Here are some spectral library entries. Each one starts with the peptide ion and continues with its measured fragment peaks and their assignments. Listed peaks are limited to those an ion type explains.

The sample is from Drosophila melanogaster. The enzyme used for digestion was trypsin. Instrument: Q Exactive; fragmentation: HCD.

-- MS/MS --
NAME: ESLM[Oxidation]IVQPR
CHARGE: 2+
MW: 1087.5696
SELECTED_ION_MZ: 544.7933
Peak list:
759.417 / 36.0 = y6
695.420 / 47.7 = y6-CH4SO
612.382 / 97.7 = y5
499.298 / 100.0 = y4
459.190 / 41.6 = b4-H2O
400.230 / 54.0 = y3
382.220 / 9.0 = y3-H2O
312.155 / 36.7 = b3-H2O
272.171 / 60.2 = y2
255.144 / 22.3 = y2-NH3
217.081 / 15.5 = b2
199.071 / 19.1 = b2-H2O
189.087 / 10.5 = a2
175.119 / 40.1 = y1
158.092 / 9.8 = y1-NH3
102.055 / 13.3 = a1
101.071 / 13.1 = immonium Q
Conf.: 0.99

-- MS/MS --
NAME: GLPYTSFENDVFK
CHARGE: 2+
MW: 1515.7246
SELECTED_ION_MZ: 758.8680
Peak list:
1250.572 / 15.6 = y10 isotope
1249.575 / 13.2 = y10
1232.560 / 3.3 = y10-H2O isotope
1231.567 / 3.3 = y10-H2O
1086.509 / 41.7 = y9
985.461 / 21.3 = y8
898.425 / 9.5 = y7
751.357 / 7.6 = y6
673.815 / 4.9 = y11^2
665.307 / 11.1 = y11-NH3^2
664.809 / 7.9 = y11-H2O^2
622.320 / 8.0 = y5
508.275 / 14.0 = y4
393.250 / 11.6 = y3
362.171 / 18.3 = internal PYT
359.119 / 4.3 = internal END
344.161 / 9.4 = internal PYT-H2O
329.147 / 4.6 = internal NDV
294.181 / 23.7 = y2
277.118 / 3.9 = internal FE
276.172 / 3.5 = y2-H2O
268.166 / 5.0 = b3
265.117 / 5.4 = internal YT
261.123 / 40.6 = internal PY
233.128 / 100.0 = internal PY-CO
171.113 / 7.1 = b2
147.113 / 20.9 = y1
143.118 / 28.8 = a2
136.076 / 40.5 = immonium Y
130.086 / 12.3 = y1-NH3
129.102 / 23.1 = y1-H2O
120.081 / 34.6 = immonium F
102.055 / 4.8 = immonium E
Conf.: 0.99

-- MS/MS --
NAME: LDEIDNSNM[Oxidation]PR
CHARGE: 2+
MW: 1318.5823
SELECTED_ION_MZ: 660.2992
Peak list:
1206.510 / 7.9 = y10
1142.499 / 9.9 = y10-CH4SO
1027.474 / 16.7 = y9-CH4SO
962.436 / 20.2 = y8
945.412 / 7.2 = y8-NH3
898.431 / 27.1 = y8-CH4SO
849.350 / 60.0 = y7
832.319 / 11.6 = y7-NH3
785.354 / 72.0 = y7-CH4SO
734.324 / 29.4 = y6
670.326 / 30.4 = y6-CH4SO
628.297 / 16.7 = prec-CH4SO^2
620.281 / 18.4 = y5
556.281 / 14.7 = y5-CH4SO
533.249 / 14.3 = y4
473.185 / 6.9 = internal DEID
469.250 / 7.2 = y4-CH4SO
358.160 / 68.4 = b3
340.151 / 10.1 = b3-H2O
330.165 / 9.4 = a3
272.171 / 40.3 = y2
255.145 / 6.5 = y2-NH3
229.118 / 100.0 = b2
201.123 / 37.9 = a2
175.119 / 30.5 = y1
102.055 / 24.9 = immonium E
Conf.: 0.99

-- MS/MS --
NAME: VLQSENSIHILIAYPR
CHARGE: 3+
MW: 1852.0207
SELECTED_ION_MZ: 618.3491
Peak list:
1182.700 / 7.5 = y10
1095.669 / 9.2 = y9
982.585 / 56.3 = y8
845.524 / 40.8 = y7
812.434 / 29.0 = y14-NH3^2
811.935 / 13.1 = y14-H2O^2
756.912 / 25.3 = y13^2
732.441 / 65.6 = y6
506.272 / 36.6 = y4
491.795 / 19.0 = y8^2
435.237 / 12.3 = y3
345.143 / 9.1 = internal QSE
272.172 / 18.9 = y2
255.145 / 14.8 = y2-NH3
251.150 / 11.6 = internal IH
242.149 / 12.7 = internal LQ
227.175 / 10.6 = internal IL
223.156 / 9.9 = internal IH-CO
217.082 / 42.0 = internal SE
216.098 / 9.5 = internal QS
213.160 / 34.1 = b2
202.082 / 10.1 = internal NS
201.123 / 12.1 = internal SI
199.181 / 10.1 = internal IL-CO
199.071 / 8.1 = internal SE-H2O
189.087 / 13.4 = internal SE-CO
185.165 / 100.0 = a2
175.120 / 11.5 = y1
173.128 / 16.0 = internal SI-CO
136.076 / 68.6 = immonium Y
110.072 / 46.0 = immonium H
102.055 / 18.9 = immonium E
101.071 / 38.5 = immonium Q
Conf.: 0.99